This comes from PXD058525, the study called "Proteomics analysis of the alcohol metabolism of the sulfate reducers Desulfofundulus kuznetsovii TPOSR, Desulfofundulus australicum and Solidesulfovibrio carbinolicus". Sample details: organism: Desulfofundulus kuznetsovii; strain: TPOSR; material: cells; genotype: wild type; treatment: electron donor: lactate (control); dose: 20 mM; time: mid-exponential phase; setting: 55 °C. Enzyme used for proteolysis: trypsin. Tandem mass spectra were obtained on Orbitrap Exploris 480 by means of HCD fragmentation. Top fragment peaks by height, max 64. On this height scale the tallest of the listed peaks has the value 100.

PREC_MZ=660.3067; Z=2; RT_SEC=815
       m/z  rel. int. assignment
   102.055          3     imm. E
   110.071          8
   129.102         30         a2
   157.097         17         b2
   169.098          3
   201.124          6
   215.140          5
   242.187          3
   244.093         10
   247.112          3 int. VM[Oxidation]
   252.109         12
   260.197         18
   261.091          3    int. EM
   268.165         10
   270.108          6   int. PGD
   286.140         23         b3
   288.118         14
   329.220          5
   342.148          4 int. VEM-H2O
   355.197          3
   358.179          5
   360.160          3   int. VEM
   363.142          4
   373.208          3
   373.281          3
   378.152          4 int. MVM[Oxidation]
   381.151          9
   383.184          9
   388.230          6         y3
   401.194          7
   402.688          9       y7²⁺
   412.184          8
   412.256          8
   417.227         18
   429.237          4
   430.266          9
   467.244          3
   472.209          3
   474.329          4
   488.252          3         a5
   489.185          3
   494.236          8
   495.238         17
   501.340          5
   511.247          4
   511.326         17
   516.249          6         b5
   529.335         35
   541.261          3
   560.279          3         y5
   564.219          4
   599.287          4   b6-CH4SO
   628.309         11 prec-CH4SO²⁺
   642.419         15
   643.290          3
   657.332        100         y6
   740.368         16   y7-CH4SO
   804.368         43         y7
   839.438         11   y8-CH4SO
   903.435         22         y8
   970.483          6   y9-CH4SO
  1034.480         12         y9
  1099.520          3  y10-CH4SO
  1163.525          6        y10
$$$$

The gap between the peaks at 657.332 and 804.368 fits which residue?
The observed gap, 147.036, agrees with the residue mass of methionine (M) with oxidation, 147.035.

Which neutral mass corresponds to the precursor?
1318.599 Da, the result of (m/z minus 1.00728) times 2.

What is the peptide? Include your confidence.
GVEMVM[Oxidation]PGDNVR
Reliability: 99%
Alternative assignments: n/a

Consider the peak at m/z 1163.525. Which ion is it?
m/z 1163.525 is y10: the last 10 residues (EMVMPGDNVR), charge 1+.

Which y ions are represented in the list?
y3, y5, y6, y7, y8, y9 and y10.